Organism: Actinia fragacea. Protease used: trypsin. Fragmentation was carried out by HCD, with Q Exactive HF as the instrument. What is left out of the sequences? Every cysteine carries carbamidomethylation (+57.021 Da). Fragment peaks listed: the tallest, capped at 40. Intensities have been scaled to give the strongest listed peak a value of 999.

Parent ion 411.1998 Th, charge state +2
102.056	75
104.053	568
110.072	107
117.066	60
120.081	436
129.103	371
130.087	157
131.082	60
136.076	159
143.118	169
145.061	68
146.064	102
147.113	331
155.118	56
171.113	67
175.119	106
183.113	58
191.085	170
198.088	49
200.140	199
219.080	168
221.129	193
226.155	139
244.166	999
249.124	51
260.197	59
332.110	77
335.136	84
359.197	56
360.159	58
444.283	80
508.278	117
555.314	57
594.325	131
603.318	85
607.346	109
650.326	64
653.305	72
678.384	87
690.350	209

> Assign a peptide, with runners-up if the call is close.
MSMLDPK
Assignment confidence: firm, 99%
Other candidates: none

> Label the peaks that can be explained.
ion	m/z
y1+	147.113
y2+	244.166
y3+	359.197
y5+	603.318
y6+	690.350
b2+	219.080
y1-H2O+	129.103
y1-NH3+	130.087
y2-H2O+	226.155
b3-H2O+	332.110
a2+	191.085
internal-MLD	360.159
immonium M	104.053

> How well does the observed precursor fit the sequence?
Error in ppm: +3.3 (calculated m/z 411.1984).

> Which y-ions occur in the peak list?
y1, y2, y3, y5 and y6.

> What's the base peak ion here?
m/z 244.166 is due to y2+, that is, the last 2 residues (PK), charge 1+.

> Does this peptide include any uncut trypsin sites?
It has none.